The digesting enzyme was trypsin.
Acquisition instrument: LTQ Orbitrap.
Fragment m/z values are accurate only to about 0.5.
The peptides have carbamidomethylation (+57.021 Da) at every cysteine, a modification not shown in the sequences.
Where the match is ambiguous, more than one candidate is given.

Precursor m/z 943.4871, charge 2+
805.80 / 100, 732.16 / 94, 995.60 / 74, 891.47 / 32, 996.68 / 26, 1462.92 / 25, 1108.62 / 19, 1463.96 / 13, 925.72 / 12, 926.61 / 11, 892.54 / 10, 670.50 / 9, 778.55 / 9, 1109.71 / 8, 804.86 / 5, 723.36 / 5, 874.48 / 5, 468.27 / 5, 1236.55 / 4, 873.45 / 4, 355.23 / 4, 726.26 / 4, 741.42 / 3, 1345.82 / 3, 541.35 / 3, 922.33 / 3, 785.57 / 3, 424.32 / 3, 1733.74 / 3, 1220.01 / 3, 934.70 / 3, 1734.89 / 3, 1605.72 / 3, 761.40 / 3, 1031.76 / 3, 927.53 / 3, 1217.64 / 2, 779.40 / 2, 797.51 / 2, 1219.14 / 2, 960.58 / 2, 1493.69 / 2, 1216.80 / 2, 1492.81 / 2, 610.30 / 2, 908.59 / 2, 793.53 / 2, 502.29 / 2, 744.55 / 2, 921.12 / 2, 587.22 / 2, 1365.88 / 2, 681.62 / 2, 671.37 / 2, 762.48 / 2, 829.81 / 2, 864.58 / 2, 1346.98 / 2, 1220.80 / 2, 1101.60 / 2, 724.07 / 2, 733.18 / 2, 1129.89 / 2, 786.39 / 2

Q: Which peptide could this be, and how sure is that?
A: FEFPEQLPLDEFLQK[Label:13C(6)], 0.99

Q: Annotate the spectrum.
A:
- 541.35: y4
- 670.50: y5
- 785.57: y6
- 995.60: y8
- 1108.62: y9
- 1236.55: y10
- 1462.92: y12
- 732.16: y12++
- 805.80: y13++
- 424.32: b3
- 778.55: b6
- 891.47: b7
- 1101.60: b9
- 1216.80: b10
- 1345.82: b11
- 1492.81: b12
- 1605.72: b13
- 1733.74: b14
- 761.40: b6-NH3
- 873.45: b7-H2O
- 874.48: b7-NH3
- 960.58: a8
- 934.70: p-H2O++
- 671.37: y5 isotope
- 779.40: b6 isotope
- 786.39: y6 isotope
- 892.54: b7 isotope
- 996.68: y8 isotope
- 1109.71: y9 isotope
- 1346.98: b11 isotope
- 1463.96: y12 isotope
- 1493.69: b12 isotope
- 1734.89: b14 isotope

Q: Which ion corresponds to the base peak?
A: That's y13++ at m/z 805.80, in other words the last 13 residues (FPEQLPLDEFLQK), charge 2+.